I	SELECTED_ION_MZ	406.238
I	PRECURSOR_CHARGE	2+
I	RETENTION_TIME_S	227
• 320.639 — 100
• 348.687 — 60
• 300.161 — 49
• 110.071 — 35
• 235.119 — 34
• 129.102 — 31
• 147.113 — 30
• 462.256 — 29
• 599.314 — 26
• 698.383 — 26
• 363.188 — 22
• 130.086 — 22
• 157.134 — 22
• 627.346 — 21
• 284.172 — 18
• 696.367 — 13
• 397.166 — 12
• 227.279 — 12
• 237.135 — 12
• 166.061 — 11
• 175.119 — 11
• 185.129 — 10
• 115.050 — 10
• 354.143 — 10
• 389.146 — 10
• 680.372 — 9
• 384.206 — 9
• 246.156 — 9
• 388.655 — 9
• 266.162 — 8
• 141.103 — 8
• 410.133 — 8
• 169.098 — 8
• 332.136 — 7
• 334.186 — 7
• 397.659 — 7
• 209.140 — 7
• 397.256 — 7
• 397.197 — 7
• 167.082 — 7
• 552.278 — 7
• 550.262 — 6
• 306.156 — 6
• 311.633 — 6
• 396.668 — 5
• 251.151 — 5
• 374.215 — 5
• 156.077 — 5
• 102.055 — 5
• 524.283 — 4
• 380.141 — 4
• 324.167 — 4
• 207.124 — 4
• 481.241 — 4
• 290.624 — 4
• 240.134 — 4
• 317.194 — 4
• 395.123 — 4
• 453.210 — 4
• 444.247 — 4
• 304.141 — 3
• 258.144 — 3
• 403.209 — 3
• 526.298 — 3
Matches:
- IATELHK (very high)
Molecular formula: C36H62N10O11
Peptide ends: one end was not made by the enzyme
Peak annotations: 102.06: imm. E, 110.07: imm. H, 129.10: y_1-H2O, 130.09: y_1-NH3, 147.11: y_1, 157.13: a_2, 185.13: b_2, 266.16: y_2-H2O, 284.17: y_2, 397.26: y_3, 481.24: internal-TELH, 526.30: y_4, 627.35: y_5, 680.37: y_6-H2O, 698.38: y_6

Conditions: The digestion used trypsin. The method of fragmentation was HCD.